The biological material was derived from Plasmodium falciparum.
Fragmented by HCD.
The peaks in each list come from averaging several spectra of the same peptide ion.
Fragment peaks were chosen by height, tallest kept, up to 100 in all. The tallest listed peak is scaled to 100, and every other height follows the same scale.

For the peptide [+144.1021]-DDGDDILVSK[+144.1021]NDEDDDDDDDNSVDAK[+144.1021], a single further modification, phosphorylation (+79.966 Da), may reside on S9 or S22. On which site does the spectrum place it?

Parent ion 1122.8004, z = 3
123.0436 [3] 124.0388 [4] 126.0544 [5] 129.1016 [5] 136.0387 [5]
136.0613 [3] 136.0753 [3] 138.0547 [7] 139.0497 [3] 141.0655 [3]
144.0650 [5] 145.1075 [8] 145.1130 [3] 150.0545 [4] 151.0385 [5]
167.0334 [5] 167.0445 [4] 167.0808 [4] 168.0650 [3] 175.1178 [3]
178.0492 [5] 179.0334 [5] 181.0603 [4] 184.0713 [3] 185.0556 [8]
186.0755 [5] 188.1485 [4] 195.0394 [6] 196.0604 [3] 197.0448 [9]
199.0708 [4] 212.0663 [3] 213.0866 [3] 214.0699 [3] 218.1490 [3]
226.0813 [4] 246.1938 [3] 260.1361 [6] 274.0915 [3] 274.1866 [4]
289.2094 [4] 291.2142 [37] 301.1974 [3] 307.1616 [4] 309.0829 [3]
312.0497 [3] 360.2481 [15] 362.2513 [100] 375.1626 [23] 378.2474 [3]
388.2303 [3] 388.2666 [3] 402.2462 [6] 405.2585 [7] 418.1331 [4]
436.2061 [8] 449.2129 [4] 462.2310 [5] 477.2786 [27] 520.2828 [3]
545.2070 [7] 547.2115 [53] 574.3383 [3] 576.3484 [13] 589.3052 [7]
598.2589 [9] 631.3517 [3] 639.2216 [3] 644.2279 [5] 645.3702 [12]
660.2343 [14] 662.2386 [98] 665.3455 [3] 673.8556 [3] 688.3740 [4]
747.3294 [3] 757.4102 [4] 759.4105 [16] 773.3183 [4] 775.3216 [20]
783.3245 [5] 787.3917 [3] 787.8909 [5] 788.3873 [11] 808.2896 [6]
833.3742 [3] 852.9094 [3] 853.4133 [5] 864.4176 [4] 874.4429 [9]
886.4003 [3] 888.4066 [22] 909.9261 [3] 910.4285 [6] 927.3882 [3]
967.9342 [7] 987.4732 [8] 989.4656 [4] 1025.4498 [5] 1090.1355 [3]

So it is S22: [+144.1021]-DDGDDILVSK[+144.1021]NDEDDDDDDDNS[+79.9663]VDAK[+144.1021]. Evidence: b12++ at 788.3873, b14++ at 910.4285 and b15++ at 967.9342. Fits S22. Does not fit S9.

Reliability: 99%
Peak identities: 291.2142 is y1+; 362.2513 is y2+; 477.2786 is y3+; 576.3484 is y4+; 260.1361 is b1+; 375.1626 is b2+; 547.2115 is b4+; 662.2386 is b5+; 775.3216 is b6+; 888.4066 is b7+; 987.4732 is b8+; 673.8556 is b10++; 788.3873 is b12++; 852.9094 is b13++; 910.4285 is b14++; 967.9342 is b15++; 1025.4498 is b16++; 274.1866 is y1-NH3+; 645.3702 is y5-H3PO4+; 759.4105 is y6-H3PO4+; 874.4429 is y7-H3PO4+; 989.4656 is y8-H3PO4+; 644.2279 is b5-H2O+; 665.3455 is b10-NH3++; 747.3294 is a6+; 1090.1355 is prec-H3PO4+++; 589.3052 is internal SK[+144.1021]ND; 145.1075 is tag ion; 853.4133 is b13++ 13C